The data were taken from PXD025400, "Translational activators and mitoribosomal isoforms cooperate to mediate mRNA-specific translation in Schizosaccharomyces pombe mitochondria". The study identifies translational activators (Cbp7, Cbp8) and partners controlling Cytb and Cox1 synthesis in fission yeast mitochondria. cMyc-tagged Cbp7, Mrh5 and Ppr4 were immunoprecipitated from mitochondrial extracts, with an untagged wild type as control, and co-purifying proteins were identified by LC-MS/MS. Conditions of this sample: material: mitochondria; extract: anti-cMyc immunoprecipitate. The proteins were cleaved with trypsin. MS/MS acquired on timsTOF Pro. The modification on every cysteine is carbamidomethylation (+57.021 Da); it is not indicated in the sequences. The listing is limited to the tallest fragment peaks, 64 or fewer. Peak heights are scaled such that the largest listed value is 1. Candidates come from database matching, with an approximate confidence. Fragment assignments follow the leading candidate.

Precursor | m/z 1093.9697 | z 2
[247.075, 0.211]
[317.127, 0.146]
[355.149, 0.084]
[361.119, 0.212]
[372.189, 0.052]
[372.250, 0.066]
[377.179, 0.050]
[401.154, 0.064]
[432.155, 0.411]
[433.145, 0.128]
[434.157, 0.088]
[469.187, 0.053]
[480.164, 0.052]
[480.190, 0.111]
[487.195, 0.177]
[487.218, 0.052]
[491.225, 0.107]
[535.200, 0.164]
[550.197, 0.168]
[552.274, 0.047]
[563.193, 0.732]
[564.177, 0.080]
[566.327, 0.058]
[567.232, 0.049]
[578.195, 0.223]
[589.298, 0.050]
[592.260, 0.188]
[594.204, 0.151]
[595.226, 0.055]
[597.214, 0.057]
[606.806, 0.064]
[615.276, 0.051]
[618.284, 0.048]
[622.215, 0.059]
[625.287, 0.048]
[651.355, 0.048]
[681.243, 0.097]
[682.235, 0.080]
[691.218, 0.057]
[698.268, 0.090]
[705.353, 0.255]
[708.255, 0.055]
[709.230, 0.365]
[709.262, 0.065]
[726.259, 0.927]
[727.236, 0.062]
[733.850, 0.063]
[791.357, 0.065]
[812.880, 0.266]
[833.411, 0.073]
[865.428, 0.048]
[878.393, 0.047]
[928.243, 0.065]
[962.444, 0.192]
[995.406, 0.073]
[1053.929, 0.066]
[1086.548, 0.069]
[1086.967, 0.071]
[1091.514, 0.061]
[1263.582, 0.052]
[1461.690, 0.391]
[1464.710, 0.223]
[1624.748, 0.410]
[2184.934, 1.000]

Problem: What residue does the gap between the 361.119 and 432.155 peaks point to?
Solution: The gap amounts to 71.036; the matching residue is alanine (A) at residue mass 71.037.

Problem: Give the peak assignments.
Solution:
377.179	y3 +SDR
491.225	y4 +N
592.260	y5 +T
705.353	y6 +L
833.411	y7 +Q
962.444	y8 +E
1091.514	y9 +E
1263.582	y11 +AT
1461.690	y13 +PT
1624.748	y14 +Y
812.880	y14++
878.393	y15++ +M
247.075	b2 +DM
361.119	b3 +N
432.155	b4 +A
563.193	b5 +M
726.259	b6 +Y
995.406	b9 +PTA
708.255	b6-H2O
709.230	b6-NH3
535.200	a5
698.268	a6
317.127	int MNA
480.190	int NAMY

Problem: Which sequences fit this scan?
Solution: DMNAMYPTATEEQLTNSDR
Reliability: 99%

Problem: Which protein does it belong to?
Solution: ERAD-associated E3 ubiquitin-protein ligase hrd1 (hrd1, O74757), residues 272 to 290.

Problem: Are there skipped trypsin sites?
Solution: Zero.